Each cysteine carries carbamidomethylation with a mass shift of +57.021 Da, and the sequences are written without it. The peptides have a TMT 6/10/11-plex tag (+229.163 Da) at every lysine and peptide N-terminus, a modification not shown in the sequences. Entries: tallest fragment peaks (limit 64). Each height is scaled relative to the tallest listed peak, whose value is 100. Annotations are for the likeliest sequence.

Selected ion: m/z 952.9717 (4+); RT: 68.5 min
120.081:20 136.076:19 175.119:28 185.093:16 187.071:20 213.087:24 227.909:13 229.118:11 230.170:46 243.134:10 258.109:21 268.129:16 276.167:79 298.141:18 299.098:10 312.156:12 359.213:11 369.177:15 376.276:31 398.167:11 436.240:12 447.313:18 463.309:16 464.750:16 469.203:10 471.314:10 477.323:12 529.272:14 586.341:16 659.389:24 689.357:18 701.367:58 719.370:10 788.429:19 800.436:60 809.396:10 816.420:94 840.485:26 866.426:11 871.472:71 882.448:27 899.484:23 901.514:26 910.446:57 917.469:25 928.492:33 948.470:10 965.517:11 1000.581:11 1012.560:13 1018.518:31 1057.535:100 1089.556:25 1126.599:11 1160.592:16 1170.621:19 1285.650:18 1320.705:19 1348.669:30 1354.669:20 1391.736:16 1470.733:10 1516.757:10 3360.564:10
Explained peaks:
175.119 → y1
185.093 → internal PS
187.071 → internal GE
229.118 → internal ID
230.170 → intact tag
243.134 → internal EI
258.109 → internal AGE
276.167 → y2
359.213 → b1
586.341 → b3
701.367 → b4
719.370 → y7
800.436 → b5
816.420 → y8
871.472 → b6
917.469 → y9
928.492 → b7
948.470 → p-H2O++++
1018.518 → y10
1057.535 → b8
1089.556 → y11
1160.592 → y12
1170.621 → b9
1285.650 → b10
1348.669 → y14
1354.669 → b11-H2O
Candidate: EINDVAGEIDSVTSSGTAPSTTVSTAATTPGSAIDTR
ID confidence: 99%
Modified residues: only the fixed ones
Chemical formula: C154[13C]4H263N42[15N]O65
Monoisotopic mass: 3807.8701 Da
Precursor mass error: -3.2 ppm
Matched intensity: 57%
Backbone bonds with an ion: 18 of 36
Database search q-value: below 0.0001
From protein: Centrosomal protein of 170 kDa (CEP170, Q5SW79)
Residues: 1315-1351
Organism: Homo sapiens

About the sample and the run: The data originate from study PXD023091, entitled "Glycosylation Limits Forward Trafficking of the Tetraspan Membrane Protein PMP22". Sample source (organism): Homo sapiens. Digestion was done with trypsin. Fragmentation by HCD.